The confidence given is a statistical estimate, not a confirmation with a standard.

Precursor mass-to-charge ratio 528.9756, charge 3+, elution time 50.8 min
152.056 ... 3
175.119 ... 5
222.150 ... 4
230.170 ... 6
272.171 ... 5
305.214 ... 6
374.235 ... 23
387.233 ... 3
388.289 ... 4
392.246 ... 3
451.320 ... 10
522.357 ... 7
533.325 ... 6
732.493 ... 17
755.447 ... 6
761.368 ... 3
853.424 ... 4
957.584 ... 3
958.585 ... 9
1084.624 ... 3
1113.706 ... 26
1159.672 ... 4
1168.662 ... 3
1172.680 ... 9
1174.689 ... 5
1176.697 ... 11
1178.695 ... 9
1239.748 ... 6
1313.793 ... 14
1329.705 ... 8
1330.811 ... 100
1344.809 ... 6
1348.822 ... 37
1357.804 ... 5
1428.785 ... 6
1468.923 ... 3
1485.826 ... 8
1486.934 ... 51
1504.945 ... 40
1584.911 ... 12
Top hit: [TMTpro]-S[Phospho]PQRPLAK[TMTpro]
Confidence: 0.90
Modified residues: a TMTpro tag on the N-terminus, phosphorylation on S1 and a TMTpro tag on K8
Theoretical neutral mass: 1583.9046 Da
Error: +0.3 ppm
Protein: Zinc finger and BTB domain-containing protein 8A (Zbtb8a, Q9CWH1)
Residues: 186-193
Observed mass: 1583.905 Da
Residues the ladder does not order: P2-R4, P5-L6
Fragment assignments:
152.056 ... 3 (?)
175.119 ... 5 (?)
222.150 ... 4 (?)
230.170 ... 6 (?)
272.171 ... 5 (?)
305.214 ... 6 (whole tag)
374.235 ... 23 (?)
387.233 ... 3 (?)
388.289 ... 4 (?)
392.246 ... 3 (?)
451.320 ... 10 (y1)
522.357 ... 7 (y2)
533.325 ... 6 (?)
732.493 ... 17 (y4)
755.447 ... 6 (b4-H3PO4)
761.368 ... 3 (?)
853.424 ... 4 (b4)
957.584 ... 3 (?)
958.585 ... 9 (?)
1084.624 ... 3 (?)
1113.706 ... 26 (y7)
1159.672 ... 4 (?)
1168.662 ... 3 (?)
1172.680 ... 9 (?)
1174.689 ... 5 (?)
1176.697 ... 11 (?)
1178.695 ... 9 (?)
1239.748 ... 6 (?)
1313.793 ... 14 (?)
1329.705 ... 8 (?)
1330.811 ... 100 (?)
1344.809 ... 6 (?)
1348.822 ... 37 (?)
1357.804 ... 5 (?)
1428.785 ... 6 (?)
1468.923 ... 3 (?)
1485.826 ... 8 (?)
1486.934 ... 51 (?)
1504.945 ... 40 (?)
1584.911 ... 12 (precursor)

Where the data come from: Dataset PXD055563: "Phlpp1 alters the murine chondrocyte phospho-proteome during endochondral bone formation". Organism(s): Mus musculus. Sample details: material: chondrocytes; extract: phosphopeptide enriched (Fe-NTA); fraction: 02. Protease used: trypsin. Spectra from Orbitrap Fusion Lumos.